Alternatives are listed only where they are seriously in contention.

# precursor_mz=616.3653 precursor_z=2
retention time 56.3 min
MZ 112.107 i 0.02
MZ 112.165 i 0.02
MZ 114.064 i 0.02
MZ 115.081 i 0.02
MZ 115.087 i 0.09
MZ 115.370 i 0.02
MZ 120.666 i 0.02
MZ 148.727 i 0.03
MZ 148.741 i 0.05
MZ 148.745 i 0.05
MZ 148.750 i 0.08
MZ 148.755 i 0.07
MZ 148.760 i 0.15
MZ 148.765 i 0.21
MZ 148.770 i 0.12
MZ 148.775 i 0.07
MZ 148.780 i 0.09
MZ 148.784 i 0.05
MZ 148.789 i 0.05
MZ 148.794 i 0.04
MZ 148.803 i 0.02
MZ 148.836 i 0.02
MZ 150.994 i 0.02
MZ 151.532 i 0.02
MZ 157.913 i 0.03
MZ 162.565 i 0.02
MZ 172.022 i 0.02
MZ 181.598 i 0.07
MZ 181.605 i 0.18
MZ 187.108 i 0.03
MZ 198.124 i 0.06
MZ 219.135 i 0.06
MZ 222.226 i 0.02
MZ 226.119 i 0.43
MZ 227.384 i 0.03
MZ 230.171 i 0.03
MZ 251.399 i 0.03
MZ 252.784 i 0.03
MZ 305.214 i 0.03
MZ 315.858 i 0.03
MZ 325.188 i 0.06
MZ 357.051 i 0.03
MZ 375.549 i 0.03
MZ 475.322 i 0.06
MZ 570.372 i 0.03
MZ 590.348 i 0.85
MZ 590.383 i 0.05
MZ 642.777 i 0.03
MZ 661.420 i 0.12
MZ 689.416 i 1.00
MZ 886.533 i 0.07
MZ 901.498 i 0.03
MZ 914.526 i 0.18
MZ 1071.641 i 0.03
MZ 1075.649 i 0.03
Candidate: [TMTpro]-GLDVPQVSL
How sure: fairly high
Modifications: a TMTpro tag on the N-terminus; Theoretical neutral mass: 1230.7144 Da; Precursor error: +1.3 ppm; Share of listed intensity explained: 59%; Bond coverage: 5 of 8; Specificity: one end was not made by the enzyme
Peak assignments: internal VS at 187.108, internal PQ-CO at 198.124, y2 at 219.135, internal PQ at 226.119, whole tag at 305.214, internal VPQ at 325.188, b2 at 475.322, b3 at 590.348, a4 at 661.420, b4 at 689.416, a6 at 886.533, b6 at 914.526

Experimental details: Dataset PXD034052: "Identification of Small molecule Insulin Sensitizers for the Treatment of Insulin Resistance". The sample was taken from Mus musculus. Conditions of this sample: multiplex: pooled TMTpro-16plex channels of mixed experimental conditions. Digested with trypsin. Which instrument and fragmentation? Orbitrap Eclipse and HCD.